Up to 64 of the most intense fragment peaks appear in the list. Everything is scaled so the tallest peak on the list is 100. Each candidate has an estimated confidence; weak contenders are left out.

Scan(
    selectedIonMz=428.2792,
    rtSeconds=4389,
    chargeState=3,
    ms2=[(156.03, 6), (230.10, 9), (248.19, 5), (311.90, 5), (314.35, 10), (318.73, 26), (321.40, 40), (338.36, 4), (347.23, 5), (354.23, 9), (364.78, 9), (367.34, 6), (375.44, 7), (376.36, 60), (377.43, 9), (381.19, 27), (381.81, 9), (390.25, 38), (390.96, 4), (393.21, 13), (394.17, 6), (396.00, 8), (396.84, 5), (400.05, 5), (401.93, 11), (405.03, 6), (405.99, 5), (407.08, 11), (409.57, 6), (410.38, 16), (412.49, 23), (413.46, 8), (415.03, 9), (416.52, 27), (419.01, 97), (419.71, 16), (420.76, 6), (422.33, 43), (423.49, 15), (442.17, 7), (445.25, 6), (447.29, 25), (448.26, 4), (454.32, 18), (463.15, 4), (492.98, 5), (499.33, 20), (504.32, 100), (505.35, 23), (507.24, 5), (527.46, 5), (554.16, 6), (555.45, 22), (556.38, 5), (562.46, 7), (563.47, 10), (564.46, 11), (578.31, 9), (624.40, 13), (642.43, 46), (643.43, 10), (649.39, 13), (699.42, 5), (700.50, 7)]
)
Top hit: (tmt)-VLLSHGAK(tmt), 99%
Molecular formula: C53[13C]8H105N13[15N]2O14
Calculated mass: 1281.8175 Da
Error: -1.3 ppm
Bond coverage: 5 of 7
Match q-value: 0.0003
From protein: 2-5A-dependent ribonuclease (RNASEL, Q05823)
Residues: 319-326
Annotated peaks:
321.40  y4++
364.78  y5++
376.36  y1+
377.43  y1+ M+1
381.19  b5-H2O++
390.25  b5++
419.01  b6++
422.33  prec-H2O+++
447.29  y2+
448.26  y2+ M+1
454.32  b7++
504.32  y3+
505.35  y3+ M+1
527.46  a3+
555.45  b3+
556.38  b3+ M+1
624.40  b4-H2O+ or y4-NH3+
642.43  b4+
643.43  b4+ M+1

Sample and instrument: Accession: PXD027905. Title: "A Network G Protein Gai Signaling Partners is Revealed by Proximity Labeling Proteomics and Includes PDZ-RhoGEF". The sample was obtained from Homo sapiens. The protease here was trypsin. Fragmentation: CID; instrument: Orbitrap Fusion. Expect fragment mass errors of up to 0.5 m/z.